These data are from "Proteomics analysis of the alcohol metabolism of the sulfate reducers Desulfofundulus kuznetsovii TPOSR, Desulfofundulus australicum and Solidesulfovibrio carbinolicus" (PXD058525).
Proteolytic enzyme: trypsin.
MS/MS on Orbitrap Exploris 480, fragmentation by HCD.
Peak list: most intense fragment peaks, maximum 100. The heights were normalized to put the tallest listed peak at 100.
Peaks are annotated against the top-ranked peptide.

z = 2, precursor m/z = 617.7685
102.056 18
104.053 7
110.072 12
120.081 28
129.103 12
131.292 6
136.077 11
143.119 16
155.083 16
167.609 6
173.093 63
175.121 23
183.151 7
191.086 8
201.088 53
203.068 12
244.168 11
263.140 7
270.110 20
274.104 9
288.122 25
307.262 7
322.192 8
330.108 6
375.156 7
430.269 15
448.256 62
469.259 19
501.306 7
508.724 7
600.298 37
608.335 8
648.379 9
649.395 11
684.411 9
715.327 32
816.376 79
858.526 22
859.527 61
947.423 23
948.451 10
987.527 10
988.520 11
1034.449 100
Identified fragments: 102.056 [Imm-E] | 104.053 [Imm-M] | 120.081 [Imm-F] | 173.093 [a_2] | 175.121 [y_1] | 201.088 [b_2] | 270.110 [b_3-H2O] | 288.122 [b_3] | 322.192 [y_2] | 469.259 [y_3] | 508.724 [y_8-H2O^2+] | 600.298 [y_4] | 715.327 [y_5] | 816.376 [y_6] | 947.423 [y_7] | 1034.449 [y_8]
Assignment: AESMTDMFFR
Est. probability: 99%
Mods: none
Formula: C53H79N13O17S2
Precursor error: +5.4 ppm
Cleavages seen: 8 of 9
Measured neutral mass: 1233.522 Da
Another precursor seems to contribute: SDATPLFAALAR (2+, m/z 616.84): 203.068 [b_2] | 274.104 [b_3] | 375.156 [b_4] | 858.526 [y_8] | 987.527 [b_10]